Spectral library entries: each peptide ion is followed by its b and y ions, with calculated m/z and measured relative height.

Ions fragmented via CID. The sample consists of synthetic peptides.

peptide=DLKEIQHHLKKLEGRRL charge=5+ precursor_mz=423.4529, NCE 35
132.102 : 21 y1
167.780 : 1 y4 3+
179.110 : 2 b3 2+
222.656 : 1 y3 2+
229.118 : 53 b2
248.489 : 12 y6 3+
251.166 : 555 y4 2+
288.203 : 9 y2
291.187 : 49 y7 3+
300.174 : 15 b5 2+
315.688 : 37 y5 2+
333.886 : 29 y8 3+
334.510 : 9 b8 3+
364.203 : 17 b6 2+
371.580 : 100 y9 3+
372.205 : 150 b9 3+
372.230 : 150 y6 2+
414.903 : 182 b10 3+
417.267 : 3 y10 3+
432.732 : 10 b7 2+
436.277 : 312 y7 2+
444.304 : 77 y3
457.602 : 47 b11 3+
486.256 : 86 b4
495.296 : 20 b12 3+
500.325 : 999 y8 2+
505.639 : 62 y12 3+
538.310 : 149 b13 3+
543.334 : 100 y13 3+
556.867 : 179 y9 2+
557.318 : 179 b14 3+
557.804 : 50 b9 2+
586.348 : 166 y14 3+
599.340 : 49 b5
609.351 : 4 b15 3+
621.851 : 41 b10 2+
625.396 : 79 y10 2+
630.368 : 14 y5
661.385 : 6 b16 3+
693.926 : 32 y11 2+
727.398 : 9 b6
742.441 : 5 b12 2+
743.452 : 3 y6
806.962 : 1 b13 2+
814.497 : 1 y13 2+
835.473 : 1 b14 2+
864.457 : 6 b7
871.547 : 1 y7
879.018 : 2 y14 2+
999.608 : 1 y16 2+
999.642 : 1 y8
1001.516 : 1 b8
1114.600 : 1 b9

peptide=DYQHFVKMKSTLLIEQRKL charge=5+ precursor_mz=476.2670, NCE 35
139.438 : 1 y3 3+
182.124 : 5 y4 3+
225.138 : 8 y5 3+
260.197 : 32 y2
272.611 : 283 b4 2+
272.682 : 283 y4 2+
279.098 : 91 b2
300.527 : 28 y7 3+
337.203 : 56 y5 2+
338.222 : 24 y8 3+
346.145 : 9 b5 2+
350.501 : 9 b8 3+
393.745 : 179 y6 2+
407.156 : 29 b3
416.298 : 63 y3
422.210 : 84 b10 3+
443.614 : 153 y11 3+
450.287 : 999 y7 2+
459.727 : 152 b7 2+
487.294 : 160 y12 3+
493.587 : 539 b12 3+
506.829 : 336 y8 2+
529.992 : 198 y13 3+
531.282 : 113 b13 3+
544.215 : 208 b4
544.357 : 208 y4
557.353 : 432 y9 2+
563.015 : 724 y14 3+
568.976 : 785 b14 3+
589.295 : 286 b9 2+
600.869 : 806 y10 2+
611.990 : 267 b15 3+
612.038 : 267 y15 3+
632.811 : 41 b10 2+
657.724 : 207 y16 3+
664.917 : 100 y11 2+
673.399 : 191 y5
683.335 : 31 b11 2+
691.283 : 38 b5
700.410 : 13 y17 3+
706.710 : 4 b17 3+
730.437 : 47 y12 2+
739.877 : 57 b12 2+
749.409 : 12 b18 3+
786.483 : 60 y6
790.352 : 44 b6
794.484 : 13 y13 2+
796.419 : 135 b13 2+
844.019 : 21 y14 2+
852.961 : 74 b14 2+
899.567 : 9 y7
917.482 : 9 b15 2+
917.553 : 9 y15 2+
918.447 : 13 b7
981.511 : 1 b16 2+
986.082 : 1 y16 2+
1012.651 : 3 y8
1049.487 : 14 b8
1113.699 : 1 y9
1123.609 : 1 b18 2+
1131.643 : 1 y18 2+
1177.582 : 1 b9
1365.662 : 1 b11

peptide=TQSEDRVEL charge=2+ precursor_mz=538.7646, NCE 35
230.114 : 355 b2
261.145 : 39 y2
316.174 : 1 y5 2+
317.146 : 34 b3
359.162 : 5 b6 2+
360.213 : 16 y3
408.696 : 42 b7 2+
424.211 : 9 y7 2+
446.188 : 34 b4
473.217 : 881 b8 2+
488.241 : 32 y8 2+
516.314 : 72 y4
561.215 : 21 b5
631.341 : 79 y5
717.316 : 76 b6
760.384 : 95 y6
816.385 : 235 b7
847.416 : 999 y7
945.427 : 75 b8
975.474 : 1 y8

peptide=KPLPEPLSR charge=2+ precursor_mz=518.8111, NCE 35
175.119 : 16 y1
226.155 : 95 b2
236.648 : 4 y4 2+
262.151 : 8 y2
283.171 : 1 b5 2+
331.697 : 1 b6 2+
339.239 : 132 b3
349.695 : 191 y6 2+
375.235 : 3 y3
388.239 : 2 b7 2+
406.237 : 63 y7 2+
431.755 : 2 b8 2+
436.292 : 5 b4
454.764 : 136 y8 2+
472.288 : 226 y4
565.334 : 63 b5
601.330 : 29 y5
662.387 : 2 b6
698.383 : 999 y6
775.471 : 9 b7
811.467 : 241 y7
862.503 : 17 b8
908.520 : 309 y8

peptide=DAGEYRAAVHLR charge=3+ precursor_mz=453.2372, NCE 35
175.119 : 18 y1
187.071 : 115 b2
213.135 : 32 y3 2+
244.093 : 18 b3
262.669 : 21 y4 2+
288.203 : 39 y2
298.187 : 9 y5 2+
333.706 : 5 y6 2+
346.654 : 29 b6 2+
373.135 : 26 b4
382.172 : 13 b7 2+
411.756 : 34 y7 2+
417.691 : 25 b8 2+
425.262 : 147 y3
467.225 : 6 b9 2+
493.288 : 202 y8 2+
524.330 : 58 y4
535.754 : 19 b10 2+
536.199 : 17 b5
557.809 : 106 y9 2+
586.320 : 999 y10 2+
592.296 : 13 b11 2+
595.367 : 13 y5
621.839 : 28 y11 2+
666.405 : 10 y6
692.300 : 15 b6
763.337 : 5 b7
822.506 : 1 y7
834.374 : 16 b8
933.442 : 7 b9

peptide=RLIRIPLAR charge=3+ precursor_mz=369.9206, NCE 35
123.582 : 1 y2 2+
175.119 : 195 y1
192.142 : 12 b3 2+
228.650 : 287 y4 2+
246.156 : 113 y2
270.192 : 999 b2
285.192 : 9 y5 2+
326.734 : 103 b5 2+
359.240 : 151 y3
363.243 : 5 y6 2+
375.261 : 20 b6 2+
383.277 : 172 b3
419.785 : 278 y7 2+
431.803 : 329 b7 2+
456.293 : 929 y4
467.321 : 322 b8 2+
476.327 : 799 y8 2+
539.378 : 13 b4
569.377 : 222 y5
652.462 : 2 b5
725.478 : 1 y6
749.514 : 4 b6
838.562 : 1 y7
862.599 : 4 b7
933.636 : 1 b8
951.646 : 1 y8

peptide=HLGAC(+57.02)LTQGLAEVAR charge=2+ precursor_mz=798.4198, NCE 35
246.156 : 19 y2
251.150 : 204 b2
308.172 : 18 b3
345.224 : 64 y3
358.208 : 7 y7 2+
377.189 : 6 b7 2+
379.209 : 57 b4
422.238 : 9 y8 2+
441.219 : 9 b8 2+
474.267 : 59 y4
526.271 : 8 b10 2+
529.304 : 11 y10 2+
539.240 : 72 b5
545.304 : 116 y5
561.790 : 19 b11 2+
609.319 : 39 y11 2+
626.311 : 53 b12 2+
644.838 : 20 y12 2+
652.324 : 142 b6
658.388 : 80 y6
673.348 : 20 y13 2+
675.845 : 65 b13 2+
711.364 : 25 b14 2+
715.410 : 224 y7
729.890 : 157 y14 2+
753.371 : 121 b7
843.468 : 151 y8
881.430 : 138 b8
938.451 : 24 b9
944.516 : 298 y9
1051.535 : 72 b10
1057.600 : 178 y10
1122.572 : 56 b11
1217.631 : 202 y11
1251.615 : 79 b12
1288.668 : 111 y12
1345.689 : 999 y13
1350.683 : 61 b13
1421.721 : 67 b14
1458.773 : 58 y14